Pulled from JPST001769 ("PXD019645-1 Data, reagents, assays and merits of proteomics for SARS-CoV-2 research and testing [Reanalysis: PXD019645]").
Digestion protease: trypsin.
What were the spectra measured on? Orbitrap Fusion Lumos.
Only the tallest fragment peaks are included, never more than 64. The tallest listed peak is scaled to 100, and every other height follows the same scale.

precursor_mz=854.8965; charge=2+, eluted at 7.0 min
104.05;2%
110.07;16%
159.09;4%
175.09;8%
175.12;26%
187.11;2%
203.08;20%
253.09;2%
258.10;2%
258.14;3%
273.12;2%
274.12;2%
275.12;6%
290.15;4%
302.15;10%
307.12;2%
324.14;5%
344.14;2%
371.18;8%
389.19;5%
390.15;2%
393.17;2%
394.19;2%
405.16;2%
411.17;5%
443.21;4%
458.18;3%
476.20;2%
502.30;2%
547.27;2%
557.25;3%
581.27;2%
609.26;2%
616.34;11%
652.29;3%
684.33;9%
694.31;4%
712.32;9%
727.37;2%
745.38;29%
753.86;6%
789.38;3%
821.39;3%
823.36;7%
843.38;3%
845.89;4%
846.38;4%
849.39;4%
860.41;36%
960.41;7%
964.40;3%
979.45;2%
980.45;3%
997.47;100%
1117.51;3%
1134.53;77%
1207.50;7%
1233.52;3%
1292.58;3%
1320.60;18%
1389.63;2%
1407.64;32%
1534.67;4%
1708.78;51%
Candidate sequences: {"MAVSWHHDENLVDR": "99%"}
Formula: C73H109N23O23S
Monoisotopic mass: 1707.7787 Da
Precursor error: -0.2 ppm
Matched intensity: 89%
Cleavages seen: 12 of 13
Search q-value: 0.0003
Precursor neutral mass: 1707.778 Da
Ions assigned: 104.05 = Imm-M, 110.07 = Imm-H, 159.09 = Imm-W, 175.09 = a2+, 175.12 = y1+, 187.11 = int. VS, 203.08 = b2+, 253.09 = int. HD, 258.14 = int. AVS, 273.12 = y2-NH3+, 274.12 = int. SW, 275.12 = int. HH, 290.15 = y2+, 302.15 = b3+, 324.14 = int. WH, 371.18 = b4-H2O+, 389.19 = b4+, 393.17 = int. SWH-H2O, 411.17 = int. SWH, 502.30 = y4+, 557.25 = b5-H2O+, 616.34 = y5+, 684.33 = a6+, 694.31 = b6-H2O+, 712.32 = b6+, 727.37 = y6-H2O+, 745.38 = y6+, 753.86 = y12++, 789.38 = y13++, 821.39 = a7+, 843.38 = y7-NH3+, 845.89 = precursor-H2O++, 846.38 = precursor-NH3++, 849.39 = b7+, 860.41 = y7+, 964.40 = b8+, 979.45 = y8-H2O+, 980.45 = y8-NH3+, 997.47 = y8+, 1117.51 = y9-NH3+, 1134.53 = y9+, 1207.50 = b10+, 1389.63 = y11-H2O+, 1407.64 = y11+, 1534.67 = b13+, 1708.78 = precursor+